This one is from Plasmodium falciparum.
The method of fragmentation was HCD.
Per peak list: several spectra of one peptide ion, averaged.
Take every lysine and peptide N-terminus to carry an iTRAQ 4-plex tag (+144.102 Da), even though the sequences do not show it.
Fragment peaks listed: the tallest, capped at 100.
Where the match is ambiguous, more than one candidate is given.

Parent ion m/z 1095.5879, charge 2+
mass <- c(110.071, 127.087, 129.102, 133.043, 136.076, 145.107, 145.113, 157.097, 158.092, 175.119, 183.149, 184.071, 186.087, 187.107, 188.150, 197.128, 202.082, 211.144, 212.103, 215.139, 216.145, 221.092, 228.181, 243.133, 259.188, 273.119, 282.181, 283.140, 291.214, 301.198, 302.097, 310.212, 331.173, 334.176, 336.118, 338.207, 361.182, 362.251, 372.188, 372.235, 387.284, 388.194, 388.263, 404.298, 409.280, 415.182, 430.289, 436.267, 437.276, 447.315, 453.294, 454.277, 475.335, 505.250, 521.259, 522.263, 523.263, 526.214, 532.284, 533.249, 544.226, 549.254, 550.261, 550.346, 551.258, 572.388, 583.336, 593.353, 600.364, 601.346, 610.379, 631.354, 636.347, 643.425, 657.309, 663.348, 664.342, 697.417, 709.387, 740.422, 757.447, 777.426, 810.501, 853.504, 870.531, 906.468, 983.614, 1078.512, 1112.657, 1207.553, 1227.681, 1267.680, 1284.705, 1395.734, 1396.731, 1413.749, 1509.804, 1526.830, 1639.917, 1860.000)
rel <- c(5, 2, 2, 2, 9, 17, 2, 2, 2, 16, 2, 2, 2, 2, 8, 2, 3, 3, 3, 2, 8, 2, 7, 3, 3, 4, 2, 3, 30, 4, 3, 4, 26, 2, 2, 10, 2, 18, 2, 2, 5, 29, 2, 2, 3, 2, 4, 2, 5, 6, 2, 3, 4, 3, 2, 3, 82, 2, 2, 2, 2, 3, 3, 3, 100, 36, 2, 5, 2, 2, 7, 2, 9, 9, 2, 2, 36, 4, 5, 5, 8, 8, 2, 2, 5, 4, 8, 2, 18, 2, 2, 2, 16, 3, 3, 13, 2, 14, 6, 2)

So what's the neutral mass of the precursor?
That works out to 2189.161 Da: (m/z − 1.00728) × 2.

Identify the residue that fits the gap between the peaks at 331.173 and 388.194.
A gap of 57.021 fits glycine (G), residue mass 57.021.

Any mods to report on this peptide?
Negative.

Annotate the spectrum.
175.119: y1; 447.315: y2; 610.379: y3; 757.447: y4; 870.531: y5; 983.614: y6; 1112.657: y7; 1227.681: y8; 1284.705: y9; 1413.749: y10; 1526.830: y11; 1639.917: y12; 1860.000: y14; 216.145: b1; 331.173: b2; 388.194: b3; 551.258: b4; 664.342: b5; 777.426: b6; 906.468: b7; 1078.512: b9; 1207.553: b10; 158.092: y1-NH3; 430.289: y2-NH3; 593.353: y3-NH3; 740.422: y4-NH3; 853.504: y5-NH3; 1267.680: y9-NH3; 1395.734: y10-H2O; 1396.731: y10-NH3; 1509.804: y11-NH3; 533.249: b4-H2O; 188.150: a1; 523.263: a4; 636.347: a5; 215.139: internal IE-CO; 221.092: internal GY; 243.133: internal IE; 302.097: internal EGD; 334.176: internal GYI; 336.118: internal DGY; 415.182: internal IEGD; 436.267: internal YK; 583.336: internal FYK; 136.076: immonium Y; 145.107: intact tag

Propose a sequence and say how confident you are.
ADGYIIEGDELLFYKR
Match probability: 99%
Other contenders: -

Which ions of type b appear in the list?
b1, b2, b3, b4, b5, b6, b7, b9 and b10.

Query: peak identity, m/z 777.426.
The ion at m/z 777.426 is b6, corresponding to the first 6 residues (ADGYII), charge 1+.